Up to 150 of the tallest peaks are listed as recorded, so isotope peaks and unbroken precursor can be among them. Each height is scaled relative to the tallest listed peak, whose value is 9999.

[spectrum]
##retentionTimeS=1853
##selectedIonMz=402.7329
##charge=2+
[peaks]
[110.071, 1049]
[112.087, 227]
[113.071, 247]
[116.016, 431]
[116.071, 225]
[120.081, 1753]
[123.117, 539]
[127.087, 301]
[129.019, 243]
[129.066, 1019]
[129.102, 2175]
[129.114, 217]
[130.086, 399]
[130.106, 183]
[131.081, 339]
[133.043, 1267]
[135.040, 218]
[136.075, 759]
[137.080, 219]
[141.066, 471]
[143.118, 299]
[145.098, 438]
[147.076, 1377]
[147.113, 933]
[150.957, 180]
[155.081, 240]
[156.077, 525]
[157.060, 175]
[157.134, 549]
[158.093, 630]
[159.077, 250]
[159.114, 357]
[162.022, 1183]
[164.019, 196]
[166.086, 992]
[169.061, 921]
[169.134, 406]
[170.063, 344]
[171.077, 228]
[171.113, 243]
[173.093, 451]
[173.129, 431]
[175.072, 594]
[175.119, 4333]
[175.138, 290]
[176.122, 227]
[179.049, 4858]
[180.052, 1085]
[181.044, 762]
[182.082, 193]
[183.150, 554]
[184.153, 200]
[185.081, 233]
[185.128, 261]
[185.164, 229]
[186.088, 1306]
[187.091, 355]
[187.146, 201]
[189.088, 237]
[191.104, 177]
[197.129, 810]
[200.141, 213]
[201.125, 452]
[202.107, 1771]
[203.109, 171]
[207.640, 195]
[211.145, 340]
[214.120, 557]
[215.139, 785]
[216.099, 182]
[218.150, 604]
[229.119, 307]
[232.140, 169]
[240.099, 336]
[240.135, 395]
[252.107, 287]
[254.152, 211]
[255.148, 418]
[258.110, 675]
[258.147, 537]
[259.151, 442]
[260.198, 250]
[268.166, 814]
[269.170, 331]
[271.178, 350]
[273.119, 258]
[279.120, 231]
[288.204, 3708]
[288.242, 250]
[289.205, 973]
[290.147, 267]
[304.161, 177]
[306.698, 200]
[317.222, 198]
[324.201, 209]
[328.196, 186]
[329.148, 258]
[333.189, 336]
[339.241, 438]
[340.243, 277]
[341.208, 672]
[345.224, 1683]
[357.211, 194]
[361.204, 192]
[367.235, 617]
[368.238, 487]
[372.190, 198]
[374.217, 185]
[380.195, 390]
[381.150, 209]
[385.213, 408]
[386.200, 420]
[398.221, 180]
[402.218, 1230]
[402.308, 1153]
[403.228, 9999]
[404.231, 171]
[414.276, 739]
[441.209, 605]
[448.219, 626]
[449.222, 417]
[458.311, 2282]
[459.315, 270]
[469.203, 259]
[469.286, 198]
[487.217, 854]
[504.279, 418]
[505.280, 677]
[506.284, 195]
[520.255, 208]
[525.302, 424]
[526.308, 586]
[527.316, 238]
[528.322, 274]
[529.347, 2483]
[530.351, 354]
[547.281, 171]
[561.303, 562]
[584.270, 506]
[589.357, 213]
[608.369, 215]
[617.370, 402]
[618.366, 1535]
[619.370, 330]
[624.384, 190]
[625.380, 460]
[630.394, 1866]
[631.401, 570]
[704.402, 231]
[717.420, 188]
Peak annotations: 175.12 y1 | 288.20 y2 | 345.22 y3 | 458.31 y4 | 529.35 y5 | 630.39 y6 | 717.42 y7 | 175.07 b2 | 158.09 y1-NH3 | 271.18 y2-NH3 | 328.20 y3-NH3 | 306.70 y6-H2O++ | 157.06 b2-H2O | 258.11 b3-H2O | 329.15 b4-H2O | 147.08 a2 | 112.09 imm R-NH3 | 129.11 imm R | 176.12 y1 isotope | 289.21 y2 isotope | 459.32 y4 isotope | 530.35 y5 isotope | 631.40 y6 isotope
Call: SSTAIGIR, almost certain, 99%
Mods: none
Explained intensity: 25%
Cleavages seen: 7 of 7
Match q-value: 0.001
Precursor neutral mass: 803.451 Da
Cleavage: one end was not made by the enzyme
Order not fixed by the main ion series: none

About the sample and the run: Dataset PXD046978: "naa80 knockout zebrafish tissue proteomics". Source species: Danio rerio. The sample: material: gut; genotype: wild type. Proteins were subjected to digestion with trypsin. Precursors were fragmented using HCD; instrument: Orbitrap Exploris 480.